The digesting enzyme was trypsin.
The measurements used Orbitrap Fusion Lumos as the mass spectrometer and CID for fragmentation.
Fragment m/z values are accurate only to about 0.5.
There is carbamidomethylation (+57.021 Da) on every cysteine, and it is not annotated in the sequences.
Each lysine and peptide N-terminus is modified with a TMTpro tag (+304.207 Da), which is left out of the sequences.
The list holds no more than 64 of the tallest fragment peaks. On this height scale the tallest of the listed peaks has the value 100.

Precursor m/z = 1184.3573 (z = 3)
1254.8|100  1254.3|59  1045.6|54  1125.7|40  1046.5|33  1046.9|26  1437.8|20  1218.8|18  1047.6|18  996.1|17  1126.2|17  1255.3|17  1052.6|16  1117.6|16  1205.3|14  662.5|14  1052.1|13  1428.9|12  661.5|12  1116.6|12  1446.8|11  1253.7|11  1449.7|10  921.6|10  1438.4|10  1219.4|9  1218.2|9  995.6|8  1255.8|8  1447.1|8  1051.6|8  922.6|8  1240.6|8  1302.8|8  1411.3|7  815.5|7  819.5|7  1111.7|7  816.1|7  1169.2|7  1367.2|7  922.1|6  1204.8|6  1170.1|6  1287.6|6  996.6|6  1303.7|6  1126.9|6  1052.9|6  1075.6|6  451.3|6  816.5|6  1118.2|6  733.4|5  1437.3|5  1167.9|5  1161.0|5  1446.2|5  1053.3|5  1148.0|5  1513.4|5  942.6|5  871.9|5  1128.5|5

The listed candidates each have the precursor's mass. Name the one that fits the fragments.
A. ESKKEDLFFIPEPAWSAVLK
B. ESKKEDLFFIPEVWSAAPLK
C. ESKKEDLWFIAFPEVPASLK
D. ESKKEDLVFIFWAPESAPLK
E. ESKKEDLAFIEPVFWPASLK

D; ESKKEDLVFIFWAPESAPLK.

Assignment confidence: 99%
What each peak is:
451.3: y1
661.5: y3
815.5: b6^2
819.5: y5
921.6: b8^2
1045.6: y7
1046.5: y7 13C
1052.1: b10^2
1116.6: y8
1125.7: b11^2
1218.2: b12^2
1253.7: b13^2
1302.8: y9
1303.7: y9 13C
1449.7: y10